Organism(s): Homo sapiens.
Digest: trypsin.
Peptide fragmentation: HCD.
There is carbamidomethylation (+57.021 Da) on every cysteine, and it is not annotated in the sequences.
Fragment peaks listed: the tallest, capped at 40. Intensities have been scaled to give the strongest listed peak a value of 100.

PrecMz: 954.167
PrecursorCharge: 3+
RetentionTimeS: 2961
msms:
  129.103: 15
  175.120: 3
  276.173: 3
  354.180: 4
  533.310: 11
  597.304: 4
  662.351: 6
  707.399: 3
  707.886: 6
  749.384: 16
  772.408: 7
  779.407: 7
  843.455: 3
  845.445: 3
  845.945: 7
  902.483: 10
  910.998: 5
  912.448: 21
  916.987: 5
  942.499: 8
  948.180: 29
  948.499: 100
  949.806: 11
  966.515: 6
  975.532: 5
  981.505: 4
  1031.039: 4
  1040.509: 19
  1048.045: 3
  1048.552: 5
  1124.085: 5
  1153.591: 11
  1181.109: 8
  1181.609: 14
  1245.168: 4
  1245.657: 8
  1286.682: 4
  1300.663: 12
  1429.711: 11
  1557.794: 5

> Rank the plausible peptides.
QGSVKNWVEFKKEFLQYSEGTLSR
Conf.: very strong
Runners-up: nothing close

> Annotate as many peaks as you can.
m/z 175.12: y1
m/z 276.17: internal-FK
m/z 354.18: b4-18
m/z 533.31: y5
m/z 597.30: b6-17
m/z 662.35: y6
m/z 707.40: b12-18(2+)
m/z 707.89: b12-17(2+)
m/z 749.38: y7
m/z 772.41: b13-17(2+)
m/z 779.41: y13(2+)
m/z 843.46: y14(2+)
m/z 845.45: b14-18(2+)
m/z 845.95: b14-17(2+)
m/z 902.48: b15-17(2+)
m/z 911.00: b15(2+)
m/z 912.45: y8
m/z 916.99: y15(2+)
m/z 948.50: precursor-17(3+)
m/z 966.52: b16-17(2+)
m/z 981.51: y16(2+)
m/z 1031.04: y17(2+)
m/z 1040.51: y9
m/z 1048.05: b17-17(2+)
m/z 1048.55: b17-17(2+) M+1
m/z 1124.09: y18(2+)
m/z 1153.59: y10
m/z 1181.11: y19(2+)
m/z 1181.61: y19(2+) M+1
m/z 1245.17: y20(2+)
m/z 1300.66: y11
m/z 1429.71: y12
m/z 1557.79: y13

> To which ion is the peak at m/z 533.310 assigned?
For m/z 533.310, the assignment is y5: the last 5 residues (GTLSR), charge 1+.

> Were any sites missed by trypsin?
3 missed: after K5, K11 and K12.